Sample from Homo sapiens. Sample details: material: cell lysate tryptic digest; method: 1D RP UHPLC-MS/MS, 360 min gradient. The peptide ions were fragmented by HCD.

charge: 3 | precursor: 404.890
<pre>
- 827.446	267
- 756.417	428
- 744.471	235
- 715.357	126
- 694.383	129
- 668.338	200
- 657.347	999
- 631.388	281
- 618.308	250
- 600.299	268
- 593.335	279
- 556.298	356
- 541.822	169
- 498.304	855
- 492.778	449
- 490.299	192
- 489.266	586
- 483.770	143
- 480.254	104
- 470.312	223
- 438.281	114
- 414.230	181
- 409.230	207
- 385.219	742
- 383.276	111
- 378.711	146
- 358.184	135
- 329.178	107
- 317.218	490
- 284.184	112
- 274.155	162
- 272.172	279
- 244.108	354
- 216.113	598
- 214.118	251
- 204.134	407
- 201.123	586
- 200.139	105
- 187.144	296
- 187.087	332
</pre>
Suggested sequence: DLRLPEGDLGK - confident, 99%
PTMs: none
Chemical formula: C52H89N15O18
Monoisotopic mass: 1211.6510 Da
Matched intensity: 45%
Cleavages seen: 7 of 10
Observed mass: 1211.648 Da
Order not fixed by the main ion series: D1-L2, G7-D8, G10-K11
Marked peaks: {"201.123": "a2", "204.134": "y2", "317.218": "y3", "358.184": "y7^2", "383.276": "int LRL", "385.219": "b3", "414.230": "y4-18", "470.312": "a4", "483.770": "y9-18^2", "489.266": "y5", "492.778": "y9^2", "498.304": "b4", "600.299": "y6-18", "618.308": "y6", "715.357": "y7"}
Probably co-isolated: GWAAAVTFHPR (3+, m/z 404.88): b2 244.108, y2 272.172, y3 409.230, y4 556.298, y5 657.347, y6 756.417, y7 827.446